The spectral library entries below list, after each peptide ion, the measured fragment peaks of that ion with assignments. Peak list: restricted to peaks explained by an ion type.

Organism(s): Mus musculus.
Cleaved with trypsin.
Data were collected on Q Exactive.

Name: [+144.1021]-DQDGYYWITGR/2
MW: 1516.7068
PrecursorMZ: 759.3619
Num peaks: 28
136.076 50 immonium Y
145.108 27 whole tag
158.093 21 y1-NH3
159.092 35 immonium W
175.119 59 y1
215.114 10 y2-NH3
232.140 21 y2
244.093 9 int QD
260.136 58 b1
316.161 15 y3-NH3
333.188 23 y3
360.201 9 a2
384.156 12 int GYY
388.196 14 b2
446.272 16 y4
503.221 55 b3
560.241 19 b4
632.353 24 y5
695.311 28 a5
723.306 38 b5
795.418 22 y6
858.379 10 a6
886.370 29 b6
958.479 12 y7
1015.501 100 y8
1130.524 28 y9
1241.560 16 y10-NH3
1258.586 31 y10
Reliability: almost certain, 99%

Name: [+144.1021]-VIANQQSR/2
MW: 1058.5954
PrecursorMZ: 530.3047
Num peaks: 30
101.071 4 immonium Q
112.087 4 immonium R-NH3
145.109 50 whole tag
158.092 10 y1-NH3
175.119 34 y1
216.098 4 int QS
216.182 22 a1
243.108 7 int NQ
244.178 32 b1
245.124 5 y2-NH3
262.151 6 y2
314.146 5 int ANQ
357.262 15 b2
371.167 4 int NQQ
373.183 6 y3-NH3
390.209 4 y3
428.299 11 b3
442.205 3 int ANQQ
501.241 4 y4-NH3
518.269 7 y4
521.790 6 prec-NH3++
542.342 10 b4
615.285 8 y5-NH3
632.311 20 y5
670.401 5 b5
686.321 5 y6-NH3
703.348 60 y6
798.419 3 y7-H2O
799.405 6 y7-NH3
816.432 100 y7
Reliability: almost certain, 99%

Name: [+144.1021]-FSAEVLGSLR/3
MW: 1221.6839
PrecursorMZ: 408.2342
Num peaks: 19
102.055 16 immonium E
120.081 55 immonium F
145.108 38 whole tag
158.092 19 y1-NH3
175.119 64 y1
188.119 9 y3++
240.134 10 int LGS-H2O
258.145 9 int LGS
271.176 12 y2-NH3
288.203 10 y2
292.178 18 b1
375.236 9 y3
414.246 12 y4-H2O
422.252 11 a3
432.257 85 y4
450.247 41 b3
545.339 39 y5
551.292 20 a4
579.290 100 b4
Reliability: almost certain, 99%

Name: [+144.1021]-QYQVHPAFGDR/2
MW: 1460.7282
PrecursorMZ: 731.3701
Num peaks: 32
110.071 26 immonium H
136.076 7 immonium Y
145.109 58 whole tag
158.092 10 y1-NH3
169.097 16 int PA
175.119 75 y1
235.119 12 int HP
245.172 19 a1
273.168 58 b1
292.129 10 int YQ
316.167 7 int PAF
320.123 9 int FGD
330.140 7 y3-NH3
347.167 8 y3
436.231 21 b2
477.209 8 y4-NH3
488.212 14 int PAFGD
494.236 11 y4
505.241 6 y9-NH3++
536.295 19 a3
547.264 8 b3-NH3
564.290 86 b3
635.362 9 a4
645.298 18 y6-NH3
662.325 100 y6
663.355 32 b4
781.374 10 y7-H2O
799.384 42 y7
898.452 30 y8
1009.479 8 y9-NH3
1026.513 20 y9
1189.574 36 y10
Reliability: almost certain, 99%

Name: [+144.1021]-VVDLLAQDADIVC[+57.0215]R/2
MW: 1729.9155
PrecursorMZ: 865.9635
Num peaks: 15
133.043 7 immonium C(cam)
145.108 51 whole tag
158.092 9 y1-NH3
175.119 34 y1
216.181 13 a1
244.178 16 b1
318.123 17 y2-NH3
335.148 17 y2
458.274 100 b3
547.301 57 y4
571.357 31 b4
733.364 28 y6
1047.484 20 y9
1160.571 21 y10
1273.653 17 y11
Reliability: almost certain, 99%